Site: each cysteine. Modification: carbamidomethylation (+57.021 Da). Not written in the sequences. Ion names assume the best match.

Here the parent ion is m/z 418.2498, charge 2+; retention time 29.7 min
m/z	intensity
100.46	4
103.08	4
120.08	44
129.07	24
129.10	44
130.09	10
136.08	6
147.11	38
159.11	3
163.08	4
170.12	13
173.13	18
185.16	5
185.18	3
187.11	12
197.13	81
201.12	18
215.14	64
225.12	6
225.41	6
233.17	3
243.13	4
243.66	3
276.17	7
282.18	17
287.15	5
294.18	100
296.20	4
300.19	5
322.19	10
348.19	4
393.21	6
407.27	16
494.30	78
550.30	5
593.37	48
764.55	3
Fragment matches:
ion	m/z
immonium F	120.08
y1-H2O	129.10
y1-NH3	130.09
y1	147.11
internal VS-CO	159.11
internal SI-CO	173.13
internal VS	187.11
internal SI	201.12
a2	215.14
b2-H2O	225.12
b2	243.13
y2-H2O	276.17
internal IVS-H2O	282.18
y2	294.18
internal IVS	300.19
internal SIF	348.19
y3	407.27
y4	494.30
y5	593.37
Plausible peptides:
#1 EIVSIFK, probability 99%
PTMs: none; Molecular formula: C40H66N8O11; Mass error: -0.1 ppm; Intensity explained: 74%; Bonds covered: 5 of 6; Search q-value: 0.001; Organism: Mus musculus; Precursor neutral mass: 834.485 Da; Residues the ladder does not order: E1-I2

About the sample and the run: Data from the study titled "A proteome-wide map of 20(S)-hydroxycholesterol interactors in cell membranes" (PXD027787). Species: Mus musculus. Sample details: strain: NIH3T3; material: cell lysate; extract: biotinylated 20(S)-hydroxycholesterol probe pulldown. Protein digestion was performed with trypsin. Fragmentation = HCD.